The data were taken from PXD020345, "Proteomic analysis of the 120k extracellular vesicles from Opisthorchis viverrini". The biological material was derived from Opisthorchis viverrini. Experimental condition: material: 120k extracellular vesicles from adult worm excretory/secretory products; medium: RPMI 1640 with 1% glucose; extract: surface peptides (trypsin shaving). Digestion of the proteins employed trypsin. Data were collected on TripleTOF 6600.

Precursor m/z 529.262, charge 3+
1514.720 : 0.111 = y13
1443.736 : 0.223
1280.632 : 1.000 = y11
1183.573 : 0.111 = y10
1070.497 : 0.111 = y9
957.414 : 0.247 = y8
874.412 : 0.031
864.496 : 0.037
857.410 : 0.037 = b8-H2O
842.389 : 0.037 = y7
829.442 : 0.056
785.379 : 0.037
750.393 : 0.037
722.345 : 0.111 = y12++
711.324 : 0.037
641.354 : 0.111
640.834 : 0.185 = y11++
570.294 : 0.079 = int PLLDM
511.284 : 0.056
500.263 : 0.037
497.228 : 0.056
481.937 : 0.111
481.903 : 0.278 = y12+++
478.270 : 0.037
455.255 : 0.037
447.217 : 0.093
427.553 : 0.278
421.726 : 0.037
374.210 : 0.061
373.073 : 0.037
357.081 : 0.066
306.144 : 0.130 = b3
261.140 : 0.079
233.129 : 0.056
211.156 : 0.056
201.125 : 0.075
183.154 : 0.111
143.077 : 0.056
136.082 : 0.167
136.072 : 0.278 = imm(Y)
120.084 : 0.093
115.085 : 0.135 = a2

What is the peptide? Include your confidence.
{"AAYPLLDMVDHANR": "very high, 99%"}